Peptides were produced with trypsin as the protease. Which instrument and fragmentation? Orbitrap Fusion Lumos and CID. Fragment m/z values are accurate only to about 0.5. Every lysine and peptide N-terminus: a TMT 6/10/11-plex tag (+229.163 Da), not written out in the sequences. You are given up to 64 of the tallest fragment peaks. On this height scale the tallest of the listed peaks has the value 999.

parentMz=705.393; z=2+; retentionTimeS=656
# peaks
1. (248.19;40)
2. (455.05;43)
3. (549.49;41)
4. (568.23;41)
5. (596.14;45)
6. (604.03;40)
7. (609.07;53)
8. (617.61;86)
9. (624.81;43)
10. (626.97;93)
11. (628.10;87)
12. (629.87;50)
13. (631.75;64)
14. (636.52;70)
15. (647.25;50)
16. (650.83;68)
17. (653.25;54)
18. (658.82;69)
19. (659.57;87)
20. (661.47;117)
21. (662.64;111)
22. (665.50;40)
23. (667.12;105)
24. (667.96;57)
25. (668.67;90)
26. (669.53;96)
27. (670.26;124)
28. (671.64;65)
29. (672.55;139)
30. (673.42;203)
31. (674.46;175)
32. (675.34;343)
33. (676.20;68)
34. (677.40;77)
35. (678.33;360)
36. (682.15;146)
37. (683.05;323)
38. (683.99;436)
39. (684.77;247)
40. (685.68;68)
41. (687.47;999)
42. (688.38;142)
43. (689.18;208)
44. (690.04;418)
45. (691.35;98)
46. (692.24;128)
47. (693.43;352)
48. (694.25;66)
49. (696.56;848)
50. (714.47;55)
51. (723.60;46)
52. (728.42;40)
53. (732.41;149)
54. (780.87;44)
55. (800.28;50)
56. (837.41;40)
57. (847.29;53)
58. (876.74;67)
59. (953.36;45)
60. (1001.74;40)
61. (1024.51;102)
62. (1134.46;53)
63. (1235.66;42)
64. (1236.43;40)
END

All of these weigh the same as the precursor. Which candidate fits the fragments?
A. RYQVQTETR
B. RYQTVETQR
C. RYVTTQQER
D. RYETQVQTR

D

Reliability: very likely
Peak assignments:
696.56	precursor-18^2
678.33	b3
732.41	y6
661.47	b3-17
1024.51	y8
714.47	y6-18
1134.46	b7
1235.66	b8
549.49	b2